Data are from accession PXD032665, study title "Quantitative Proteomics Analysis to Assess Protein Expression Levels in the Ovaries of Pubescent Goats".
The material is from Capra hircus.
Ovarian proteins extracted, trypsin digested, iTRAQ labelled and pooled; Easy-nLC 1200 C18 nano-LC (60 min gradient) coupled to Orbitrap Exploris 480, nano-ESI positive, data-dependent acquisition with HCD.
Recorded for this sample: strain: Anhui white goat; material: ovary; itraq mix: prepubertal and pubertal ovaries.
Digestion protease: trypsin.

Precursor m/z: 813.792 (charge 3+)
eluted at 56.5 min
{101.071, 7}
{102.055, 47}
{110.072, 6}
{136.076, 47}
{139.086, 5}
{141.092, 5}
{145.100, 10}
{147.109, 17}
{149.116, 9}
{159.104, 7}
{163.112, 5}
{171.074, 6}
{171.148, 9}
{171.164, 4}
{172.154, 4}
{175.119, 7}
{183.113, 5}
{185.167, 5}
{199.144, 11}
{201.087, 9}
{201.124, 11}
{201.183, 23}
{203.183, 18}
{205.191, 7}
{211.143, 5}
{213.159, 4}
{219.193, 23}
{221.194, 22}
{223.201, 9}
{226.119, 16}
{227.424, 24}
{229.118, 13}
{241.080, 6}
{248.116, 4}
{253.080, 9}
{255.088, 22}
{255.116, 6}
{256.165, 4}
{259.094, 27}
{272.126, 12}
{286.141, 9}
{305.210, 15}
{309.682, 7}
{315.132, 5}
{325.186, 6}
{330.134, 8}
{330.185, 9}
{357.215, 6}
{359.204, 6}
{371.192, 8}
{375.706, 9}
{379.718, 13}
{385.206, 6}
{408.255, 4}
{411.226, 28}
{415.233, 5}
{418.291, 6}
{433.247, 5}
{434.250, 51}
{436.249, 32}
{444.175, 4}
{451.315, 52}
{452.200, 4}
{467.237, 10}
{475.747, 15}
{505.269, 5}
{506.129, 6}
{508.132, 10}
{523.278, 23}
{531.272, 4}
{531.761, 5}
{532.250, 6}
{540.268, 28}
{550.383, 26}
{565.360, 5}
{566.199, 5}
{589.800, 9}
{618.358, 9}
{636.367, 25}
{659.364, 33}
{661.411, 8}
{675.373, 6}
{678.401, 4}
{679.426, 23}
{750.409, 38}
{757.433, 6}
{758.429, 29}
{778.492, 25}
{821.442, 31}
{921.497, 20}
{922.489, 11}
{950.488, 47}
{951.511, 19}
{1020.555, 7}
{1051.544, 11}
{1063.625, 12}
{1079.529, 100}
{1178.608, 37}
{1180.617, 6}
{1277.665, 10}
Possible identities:
  [+304.2054]-MSINAEEVVVGDLVEVK[+304.2054], probability 0.99
Modifications: an iTRAQ 8-plex tag on the N-terminus and an iTRAQ 8-plex tag on K17 | Theoretical neutral mass: 2438.3552 Da | Explained intensity: 41% | Cleavages seen: 14 of 16 | Measured neutral mass: 2438.354 Da | Order not fixed by the main ion series: G11-L13
Peak assignments: 451.315 is y1; 550.383 is y2; 679.426 is y3; 778.492 is y4; 1063.625 is y7; 436.249 is b1; 523.278 is b2; 636.367 is b3; 750.409 is b4; 821.442 is b5; 950.488 is b6; 1079.529 is b7; 1178.608 is b8; 1277.665 is b9; 661.411 is y3-18; 505.269 is b2-18; 618.358 is b3-18; 408.255 is a1; 922.489 is a6; 256.165 is int(VVG); 371.192 is int(VVGD); 385.206 is int(VGDL); 102.055 is imm E; 305.210 is tag ion